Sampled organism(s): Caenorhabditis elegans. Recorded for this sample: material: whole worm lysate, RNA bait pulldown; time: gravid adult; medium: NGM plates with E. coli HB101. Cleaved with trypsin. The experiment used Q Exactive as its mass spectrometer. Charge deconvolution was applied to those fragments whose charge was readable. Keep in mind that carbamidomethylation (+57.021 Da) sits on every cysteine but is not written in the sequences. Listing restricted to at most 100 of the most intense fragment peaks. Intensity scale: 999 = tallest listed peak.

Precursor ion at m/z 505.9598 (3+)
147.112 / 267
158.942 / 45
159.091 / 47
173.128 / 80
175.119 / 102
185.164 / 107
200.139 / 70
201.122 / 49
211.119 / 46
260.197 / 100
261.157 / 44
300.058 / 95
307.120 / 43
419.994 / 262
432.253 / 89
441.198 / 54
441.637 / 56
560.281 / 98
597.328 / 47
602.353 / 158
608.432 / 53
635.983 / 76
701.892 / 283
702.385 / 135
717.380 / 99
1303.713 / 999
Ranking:
  IVARPVYN[Deamidated]GITGVR - 0.90
Explained intensity: 52%
Backbone bonds with an ion: 6 of 13
Measured neutral mass: 1514.858 Da
Ion assignments:
y1 +R: 175.119
y4 +TGV: 432.253
y6 +GI: 602.353
y7 +N[Deamidated]: 717.380
y12: 1303.713
y13++ +V: 701.892
a2: 185.164